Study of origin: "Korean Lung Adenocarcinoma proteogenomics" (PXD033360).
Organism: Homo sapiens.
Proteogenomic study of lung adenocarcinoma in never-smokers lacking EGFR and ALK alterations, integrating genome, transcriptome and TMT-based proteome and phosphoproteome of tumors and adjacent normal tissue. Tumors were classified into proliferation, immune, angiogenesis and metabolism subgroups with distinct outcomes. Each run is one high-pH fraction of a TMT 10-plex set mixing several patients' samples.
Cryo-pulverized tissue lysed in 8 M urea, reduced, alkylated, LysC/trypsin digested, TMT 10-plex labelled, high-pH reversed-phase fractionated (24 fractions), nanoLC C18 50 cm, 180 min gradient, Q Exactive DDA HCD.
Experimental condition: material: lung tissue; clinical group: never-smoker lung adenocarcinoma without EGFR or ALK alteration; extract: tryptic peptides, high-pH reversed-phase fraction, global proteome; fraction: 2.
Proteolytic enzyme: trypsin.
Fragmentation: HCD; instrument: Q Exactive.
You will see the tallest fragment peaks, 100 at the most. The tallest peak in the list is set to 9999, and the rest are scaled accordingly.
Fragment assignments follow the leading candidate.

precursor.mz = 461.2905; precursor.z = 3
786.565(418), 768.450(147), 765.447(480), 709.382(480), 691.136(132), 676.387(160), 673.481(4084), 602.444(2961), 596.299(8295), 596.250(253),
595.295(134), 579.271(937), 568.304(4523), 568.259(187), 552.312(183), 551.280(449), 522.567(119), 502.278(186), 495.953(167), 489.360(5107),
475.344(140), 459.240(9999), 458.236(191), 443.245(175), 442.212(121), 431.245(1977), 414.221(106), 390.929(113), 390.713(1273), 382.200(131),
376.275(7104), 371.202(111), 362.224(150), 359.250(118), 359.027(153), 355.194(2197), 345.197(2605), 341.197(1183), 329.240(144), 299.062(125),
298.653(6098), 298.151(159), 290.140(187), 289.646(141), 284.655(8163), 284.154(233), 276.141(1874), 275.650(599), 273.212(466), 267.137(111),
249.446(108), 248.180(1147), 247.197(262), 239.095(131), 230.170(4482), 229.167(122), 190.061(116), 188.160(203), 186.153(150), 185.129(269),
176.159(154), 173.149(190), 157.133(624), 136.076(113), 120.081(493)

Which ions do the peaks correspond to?
mz,ion
459.240,b2
596.299,b3
376.275,y1
298.653,b3^2
489.360,y2
568.304,a3
230.170,cleaved tag
673.481,y4
602.444,y3
345.197,b1
355.194,b4^2
431.245,a2
390.713,b5^2
579.271,b3-NH3
157.133,internal LA-CO
709.382,b4
786.565,y5
185.129,internal LA
290.140,b3-NH3^2
289.646,b3-H2O^2
382.200,b5-NH3^2
442.212,b2-NH3
359.250,y1-NH3

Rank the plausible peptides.
(tmt)-DNHLALIK(tmt)
Match probability: 99%

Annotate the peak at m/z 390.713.
The peak at m/z 390.713 is b5^2: the first 5 residues (DNHLA), charge 2+.

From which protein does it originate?
Interleukin-33 (IL33, O95760), residues 244 to 251.

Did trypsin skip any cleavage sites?
No missed cleavages.

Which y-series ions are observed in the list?
y1, y2, y3, y4 and y5.